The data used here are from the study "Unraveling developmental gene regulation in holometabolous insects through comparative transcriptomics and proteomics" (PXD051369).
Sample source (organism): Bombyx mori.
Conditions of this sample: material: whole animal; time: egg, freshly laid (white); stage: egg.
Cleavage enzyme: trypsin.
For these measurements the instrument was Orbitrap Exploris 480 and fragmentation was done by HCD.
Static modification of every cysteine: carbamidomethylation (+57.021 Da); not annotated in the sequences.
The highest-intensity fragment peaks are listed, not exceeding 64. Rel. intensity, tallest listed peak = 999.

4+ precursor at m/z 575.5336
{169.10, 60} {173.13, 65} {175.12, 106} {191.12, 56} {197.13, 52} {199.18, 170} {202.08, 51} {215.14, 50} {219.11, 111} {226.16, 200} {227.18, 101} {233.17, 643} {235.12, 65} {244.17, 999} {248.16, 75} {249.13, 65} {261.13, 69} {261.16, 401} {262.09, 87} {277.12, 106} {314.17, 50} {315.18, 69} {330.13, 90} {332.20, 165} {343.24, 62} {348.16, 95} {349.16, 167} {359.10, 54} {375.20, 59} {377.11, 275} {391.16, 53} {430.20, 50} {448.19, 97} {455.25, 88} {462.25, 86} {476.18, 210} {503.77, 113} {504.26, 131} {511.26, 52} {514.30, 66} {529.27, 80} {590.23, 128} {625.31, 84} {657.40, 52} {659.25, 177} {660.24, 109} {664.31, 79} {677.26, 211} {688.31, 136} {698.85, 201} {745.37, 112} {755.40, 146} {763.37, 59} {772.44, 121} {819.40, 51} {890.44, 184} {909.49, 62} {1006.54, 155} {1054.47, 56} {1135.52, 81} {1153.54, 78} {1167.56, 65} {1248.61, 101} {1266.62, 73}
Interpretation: CTDVNSIIFENPHS[+27.9949]GEKVPK (55%) / CTDVNSIIFENPHSGEK[+27.9949]VPK (30%)
The peaks do not settle the modification site.
Precursor neutral mass: 2298.105 Da
Explained peaks (first sequence): 244.17 [y2]; 377.11 [b3]; 677.26 [b6]; 476.18 [b4]; 698.85 [y12++]; 226.16 [y2-H2O]; 659.25 [b6-H2O]; 349.16 [int. NPH]; 1006.54 [y9]; 755.40 [y13++]; 590.23 [b5]; 503.77 [y9++]; 660.24 [b6-NH3]; 448.19 [a4]; 455.25 [y8++]; 262.09 [b2]; 625.31 [y11++]; 664.31 [int. PHS[+27.9949]GEK]; 909.49 [y8]; 343.24 [y3]; 359.10 [b3-H2O]; 657.40 [y6]; 430.20 [int. TDVN]